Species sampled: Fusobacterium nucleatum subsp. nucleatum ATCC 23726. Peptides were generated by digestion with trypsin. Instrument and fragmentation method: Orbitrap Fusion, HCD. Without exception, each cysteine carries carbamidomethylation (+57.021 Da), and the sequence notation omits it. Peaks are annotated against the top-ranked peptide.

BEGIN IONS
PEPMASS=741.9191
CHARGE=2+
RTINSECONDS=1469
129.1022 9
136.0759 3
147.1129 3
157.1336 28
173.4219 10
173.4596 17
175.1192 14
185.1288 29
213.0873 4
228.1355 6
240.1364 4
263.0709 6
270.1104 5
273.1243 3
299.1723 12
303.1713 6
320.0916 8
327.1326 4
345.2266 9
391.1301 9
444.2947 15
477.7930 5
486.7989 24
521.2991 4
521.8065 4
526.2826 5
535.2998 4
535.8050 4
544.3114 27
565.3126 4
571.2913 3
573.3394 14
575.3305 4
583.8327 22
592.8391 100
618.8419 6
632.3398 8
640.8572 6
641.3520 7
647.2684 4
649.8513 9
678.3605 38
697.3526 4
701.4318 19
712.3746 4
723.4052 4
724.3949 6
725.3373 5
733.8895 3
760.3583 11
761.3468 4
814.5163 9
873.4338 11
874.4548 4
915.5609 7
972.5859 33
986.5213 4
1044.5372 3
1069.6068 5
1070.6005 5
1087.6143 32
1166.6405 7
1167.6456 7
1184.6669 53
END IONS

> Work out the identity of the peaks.
157.1336	a2
175.1192	y1
185.1288	b2
213.0873	int PN[+0.9840]
228.1355	int LN
270.1104	int PN[+0.9840]G
299.1723	b3
327.1326	int NPN[+0.9840]
345.2266	y3
444.2947	y4
477.7930	y9-H2O 2+
486.7989	y9 2+
535.2998	y10-H2O 2+
535.8050	y10-H2O 2+ 13C
544.3114	y10 2+
573.3394	y5
583.8327	y11-H2O 2+
592.8391	y11 2+
640.8572	y12-H2O 2+
641.3520	y12-NH3 2+
701.4318	y6
814.5163	y7
915.5609	y8
972.5859	y9
1069.6068	y10-H2O
1087.6143	y10
1167.6456	y11-NH3
1184.6669	y11

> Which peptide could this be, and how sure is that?
ALNPN[+0.9840]GTIKEVGIR [99%]

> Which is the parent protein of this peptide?
UDP-N-acetylglucosamine 4,6-dehydratase (pseB, D5RFG3), residues 246 to 259.

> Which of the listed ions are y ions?
y1, y3, y4, y5, y6, y7, y8, y9, y10 and y11.

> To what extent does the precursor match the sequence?
The deviation from the calculated m/z of 741.9174 is +2.3 ppm.